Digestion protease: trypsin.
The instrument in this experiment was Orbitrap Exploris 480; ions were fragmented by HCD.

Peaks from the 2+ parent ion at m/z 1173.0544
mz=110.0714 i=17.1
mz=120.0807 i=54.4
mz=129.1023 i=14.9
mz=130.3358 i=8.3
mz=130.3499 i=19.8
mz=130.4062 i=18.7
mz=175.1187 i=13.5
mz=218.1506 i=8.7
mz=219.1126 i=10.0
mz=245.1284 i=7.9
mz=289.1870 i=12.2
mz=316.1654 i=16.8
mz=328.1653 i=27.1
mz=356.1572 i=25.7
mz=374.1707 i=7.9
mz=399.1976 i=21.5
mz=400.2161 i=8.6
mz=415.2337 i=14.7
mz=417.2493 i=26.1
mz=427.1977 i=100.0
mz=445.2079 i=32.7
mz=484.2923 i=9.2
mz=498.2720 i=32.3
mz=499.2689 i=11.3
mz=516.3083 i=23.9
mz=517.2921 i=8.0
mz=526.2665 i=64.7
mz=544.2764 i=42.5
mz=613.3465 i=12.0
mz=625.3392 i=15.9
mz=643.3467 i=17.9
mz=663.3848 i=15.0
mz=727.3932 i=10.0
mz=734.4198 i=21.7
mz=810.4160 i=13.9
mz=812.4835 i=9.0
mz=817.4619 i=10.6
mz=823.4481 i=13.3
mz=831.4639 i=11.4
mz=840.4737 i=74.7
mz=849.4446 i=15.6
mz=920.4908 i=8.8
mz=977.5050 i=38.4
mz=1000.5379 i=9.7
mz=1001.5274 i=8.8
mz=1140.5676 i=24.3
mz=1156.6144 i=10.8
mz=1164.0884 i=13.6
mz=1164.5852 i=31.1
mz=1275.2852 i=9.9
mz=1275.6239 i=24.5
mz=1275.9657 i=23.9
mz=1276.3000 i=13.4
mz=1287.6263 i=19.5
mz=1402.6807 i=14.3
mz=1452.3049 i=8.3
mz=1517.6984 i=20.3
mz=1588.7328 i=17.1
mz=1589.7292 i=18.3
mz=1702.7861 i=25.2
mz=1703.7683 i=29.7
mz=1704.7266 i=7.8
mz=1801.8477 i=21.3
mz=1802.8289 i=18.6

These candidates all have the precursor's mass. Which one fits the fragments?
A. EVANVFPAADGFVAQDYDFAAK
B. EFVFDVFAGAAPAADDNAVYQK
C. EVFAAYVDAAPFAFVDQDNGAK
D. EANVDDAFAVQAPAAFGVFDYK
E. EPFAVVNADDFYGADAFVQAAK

E, i.e. EPFAVVNADDFYGADAFVQAAK. Match counts for b and y ions: 4 for A, 0 for B, 1 for C, 0 for D and 20 for E.

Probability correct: 99%
What each peak is:
427.1977 b(4)-H2O
526.2665 b(5)-H2O
120.0807 Imm-F
544.2764 b(5)
977.5050 y(10)
445.2079 b(4)
417.2493 y(4)
356.1572 b(3)-H2O
1702.7861 y(16)
1140.5676 y(11)
516.3083 y(5)
734.4198 y(7)
1801.8477 y(17)
1517.6984 y(14)
1287.6263 y(12)
1589.7292 y(15) M+1
643.3467 b(6)
1588.7328 y(15)
316.1654 internal PFA
625.3392 b(6)-H2O
849.4446 y(8)
663.3848 y(6)
129.1023 y(1)-H2O
415.2337 internal PFAV
1402.6807 y(13)
810.4160 b(8)-H2O
289.1870 y(3)
219.1126 internal FA
920.4908 y(9)
218.1506 y(2)
400.2161 y(4)-NH3
374.1707 b(3)
245.1284 internal PF